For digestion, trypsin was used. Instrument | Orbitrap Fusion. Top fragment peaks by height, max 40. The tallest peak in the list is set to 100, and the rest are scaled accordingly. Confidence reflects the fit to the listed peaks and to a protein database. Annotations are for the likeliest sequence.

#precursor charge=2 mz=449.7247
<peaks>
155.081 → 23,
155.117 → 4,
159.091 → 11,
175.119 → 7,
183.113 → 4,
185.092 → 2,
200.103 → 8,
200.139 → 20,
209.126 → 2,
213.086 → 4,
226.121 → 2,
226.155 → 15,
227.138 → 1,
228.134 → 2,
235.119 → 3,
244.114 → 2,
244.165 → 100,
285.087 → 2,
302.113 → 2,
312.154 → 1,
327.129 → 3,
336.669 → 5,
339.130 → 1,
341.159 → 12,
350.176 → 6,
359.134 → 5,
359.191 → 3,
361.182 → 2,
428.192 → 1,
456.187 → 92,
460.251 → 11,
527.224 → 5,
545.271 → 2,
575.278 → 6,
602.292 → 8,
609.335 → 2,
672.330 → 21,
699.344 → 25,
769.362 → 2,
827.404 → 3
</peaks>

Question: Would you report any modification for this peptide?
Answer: No, there is none to report.

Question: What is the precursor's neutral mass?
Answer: 897.435 Da, where the mass equals 2 times (m/z − 1.00728).

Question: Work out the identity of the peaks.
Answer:
  244.165 y2+
  359.191 y3+
  545.271 y4+
  602.292 y5+
  699.344 y6+
  350.176 y6++
  827.404 y8+
  200.103 b3+
  226.155 y2-H2O+
  227.138 y2-NH3+
  341.159 int. PGW
  359.134 int. GWD
  456.187 int. PGWD
  159.091 imm W

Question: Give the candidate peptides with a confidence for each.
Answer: AGAPGWDPK
Estimated probability: 0.99
Likely also present: NIPDVADR [z=2] - y1+ 175.119, b2+ 228.134, y3+ 361.182, y4+ 460.251, y5+ 575.278, y6+ 672.330